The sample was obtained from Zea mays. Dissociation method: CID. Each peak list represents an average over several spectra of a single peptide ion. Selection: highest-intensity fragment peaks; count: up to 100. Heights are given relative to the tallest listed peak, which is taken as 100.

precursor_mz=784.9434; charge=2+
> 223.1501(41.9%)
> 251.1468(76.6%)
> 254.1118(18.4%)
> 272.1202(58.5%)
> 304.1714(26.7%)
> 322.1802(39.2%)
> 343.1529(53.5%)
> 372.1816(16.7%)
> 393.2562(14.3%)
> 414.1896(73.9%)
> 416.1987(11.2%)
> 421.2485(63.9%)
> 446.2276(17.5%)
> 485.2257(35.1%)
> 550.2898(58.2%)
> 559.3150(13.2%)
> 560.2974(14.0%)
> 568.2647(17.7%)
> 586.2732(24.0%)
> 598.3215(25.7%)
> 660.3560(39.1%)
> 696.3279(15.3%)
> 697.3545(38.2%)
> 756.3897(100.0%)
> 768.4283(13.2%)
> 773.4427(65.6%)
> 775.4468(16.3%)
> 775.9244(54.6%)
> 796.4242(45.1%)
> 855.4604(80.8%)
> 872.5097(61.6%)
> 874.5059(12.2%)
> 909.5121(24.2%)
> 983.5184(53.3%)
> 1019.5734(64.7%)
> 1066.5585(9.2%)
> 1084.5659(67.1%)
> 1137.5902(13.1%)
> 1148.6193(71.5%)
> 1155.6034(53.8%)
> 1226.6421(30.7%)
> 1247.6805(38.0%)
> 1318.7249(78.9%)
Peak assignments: y4 at 446.23, y5 +L at 559.32, y6 +T at 660.36, y7 +I at 773.44, y8 +V at 872.51, y9 +F at 1019.57, y10 +E at 1148.62, y11 +V at 1247.68, y12 +A at 1318.72, b2 +HL at 251.15, b3 +A at 322.18, b4 +V at 421.25, b5 +E at 550.29, b6 +F at 697.35, b7 +V at 796.42, b8 +I at 909.51, b3-H2O at 304.17, a2 at 223.15, a4 at 393.26, a7 at 768.43, precursor-H2O^2 at 775.92, internal AEA-H2O at 254.11, internal AEA at 272.12
Call: HLAVEFVITLAEAR - very high
Elemental formula: C72H117N19O20
Calculated mass: 1567.8722 Da
Matched intensity: 59%
Bonds covered: 9 of 13